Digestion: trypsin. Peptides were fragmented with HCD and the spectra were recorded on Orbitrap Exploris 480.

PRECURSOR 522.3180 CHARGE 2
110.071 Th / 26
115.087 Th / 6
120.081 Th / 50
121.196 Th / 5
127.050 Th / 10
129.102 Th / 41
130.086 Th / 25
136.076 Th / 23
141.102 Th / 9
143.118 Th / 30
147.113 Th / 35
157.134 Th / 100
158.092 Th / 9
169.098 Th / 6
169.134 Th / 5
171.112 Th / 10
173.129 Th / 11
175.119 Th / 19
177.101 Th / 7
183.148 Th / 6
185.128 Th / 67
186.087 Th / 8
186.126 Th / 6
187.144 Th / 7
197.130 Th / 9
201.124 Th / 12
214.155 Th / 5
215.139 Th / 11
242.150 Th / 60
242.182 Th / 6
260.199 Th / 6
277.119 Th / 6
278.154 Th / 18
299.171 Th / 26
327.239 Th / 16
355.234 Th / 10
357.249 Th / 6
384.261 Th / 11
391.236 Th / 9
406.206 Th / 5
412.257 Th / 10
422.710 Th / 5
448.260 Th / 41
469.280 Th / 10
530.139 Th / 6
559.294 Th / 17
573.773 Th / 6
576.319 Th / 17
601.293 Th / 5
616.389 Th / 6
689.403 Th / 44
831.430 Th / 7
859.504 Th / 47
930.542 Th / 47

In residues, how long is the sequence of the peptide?
10 residues.

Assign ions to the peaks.
y1 = 147.11, y2 = 278.15, y3 = 391.24, y4 = 448.26, y5 = 576.32, y6 = 689.40, y8 = 859.50, y9 = 930.54, b2 = 185.13, b3 = 242.15, b4 = 355.23, y1-H2O = 129.10, y1-NH3 = 130.09, y5-NH3 = 559.29, a2 = 157.13, a3 = 214.16, a4 = 327.24, int GI-CO = 143.12, int QG-CO = 158.09, int GI = 171.11, int QG = 186.09, int LQG = 299.17, int GILQ = 412.26

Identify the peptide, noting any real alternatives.
IAGILQGIMK (confidence 99%)

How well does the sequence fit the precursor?
The calculated value is m/z 522.3177, and the resulting error is +0.5 ppm.

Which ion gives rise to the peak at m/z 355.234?
m/z 355.234 corresponds to b4, i.e. the first 4 residues (IAGI), charge 1+.

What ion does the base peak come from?
At m/z 157.134: a2, corresponding to the first 2 residues (IA), charge 1+, minus CO.